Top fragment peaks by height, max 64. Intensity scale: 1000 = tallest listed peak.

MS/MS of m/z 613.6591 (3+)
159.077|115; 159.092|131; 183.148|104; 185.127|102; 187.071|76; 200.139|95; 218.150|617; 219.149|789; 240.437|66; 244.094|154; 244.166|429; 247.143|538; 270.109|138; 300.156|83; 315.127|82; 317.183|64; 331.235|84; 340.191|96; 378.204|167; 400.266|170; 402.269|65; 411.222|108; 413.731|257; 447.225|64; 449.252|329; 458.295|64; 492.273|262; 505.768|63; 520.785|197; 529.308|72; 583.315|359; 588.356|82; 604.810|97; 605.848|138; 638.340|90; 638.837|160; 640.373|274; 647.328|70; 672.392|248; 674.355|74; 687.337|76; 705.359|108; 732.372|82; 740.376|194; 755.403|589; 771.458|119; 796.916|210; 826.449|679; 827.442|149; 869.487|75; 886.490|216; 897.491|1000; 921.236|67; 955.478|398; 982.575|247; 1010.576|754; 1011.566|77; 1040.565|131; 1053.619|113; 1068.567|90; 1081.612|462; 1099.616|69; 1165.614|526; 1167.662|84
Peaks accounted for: 400.27: y(3) +PRK, 529.31: y(4) +E, 755.40: y(6) +PE, 378.20: y(6)²⁺, 826.45: y(7) +A, 413.73: y(7)²⁺, 955.48: y(8) +E, 1068.57: y(9) +I, 1165.61: y(10) +P, 583.32: y(10)²⁺, 740.38: y(13)²⁺ +ADQ, 796.92: y(14)²⁺ +L, 247.14: b(2) +VF, 674.36: b(6), 638.34: y(11)-H2O²⁺, 638.84: y(11)-NH3²⁺, 219.15: a(2), 300.16: int. LAD, 315.13: int. ADQ, 411.22: int. PIEA, 447.23: int. FLAD
Peptide call: VFLADQPIEAPEEPRK (very strong, 99%)
Mods: none | Chemical formula: C83H131N21O26 | Theoretical neutral mass: 1837.9574 Da | Mass error: -1.1 ppm | Intensity explained: 42% | Backbone bonds with an ion: 9 of 15 | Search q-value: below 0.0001 | Observed mass: 1837.955 Da | Residues the ladder does not order: V1-F2, A4-Q6, P11-E12, P14-K16

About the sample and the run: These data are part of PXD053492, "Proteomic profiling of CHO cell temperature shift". The material is from Cricetulus griseus. The sample: strain: CHO-K1 (monoclonal antibody producing); material: cells; medium: SFM-II; treatment: 37 °C (no shift). Proteolytic enzyme: trypsin. Mass spectrometer: Orbitrap Eclipse. Fragmentation method: HCD.